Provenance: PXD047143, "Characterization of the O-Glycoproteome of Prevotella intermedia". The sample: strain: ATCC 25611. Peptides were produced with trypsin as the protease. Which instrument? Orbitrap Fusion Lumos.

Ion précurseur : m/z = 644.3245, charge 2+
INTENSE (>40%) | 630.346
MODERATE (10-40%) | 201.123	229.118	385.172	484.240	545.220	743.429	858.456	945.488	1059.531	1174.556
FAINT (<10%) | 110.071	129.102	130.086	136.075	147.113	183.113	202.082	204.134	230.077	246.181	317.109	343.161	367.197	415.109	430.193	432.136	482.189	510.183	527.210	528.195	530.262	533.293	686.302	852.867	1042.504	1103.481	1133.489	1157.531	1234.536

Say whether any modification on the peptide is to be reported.
No.

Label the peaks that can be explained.
- 147.113: y1+
- 246.181: y2+
- 533.293: y5+
- 630.346: y6+
- 743.429: y7+
- 858.456: y8+
- 945.488: y9+
- 1059.531: y10+
- 1174.556: y11+
- 229.118: b2+
- 343.161: b3+
- 430.193: b4+
- 545.220: b5+
- 129.102: y1-H2O+
- 130.086: y1-NH3+
- 1042.504: y10-NH3+
- 1157.531: y11-NH3+
- 527.210: b5-H2O+
- 528.195: b5-NH3+
- 201.123: a2+
- 202.082: internal NS
- 230.077: internal DN
- 317.109: internal DNS
- 385.172: internal PSAE
- 432.136: internal DNSD
- 484.240: internal PSAEV

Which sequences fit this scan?
LDNSDIPSAEVK
Probability: 0.99
Likely interfering peptide: DLGEFHTSSEHYYYGK (3+), giving y2+ 204.134, y3+ 367.197, y4+ 530.262, y9+ 1133.489, y10+ 1234.536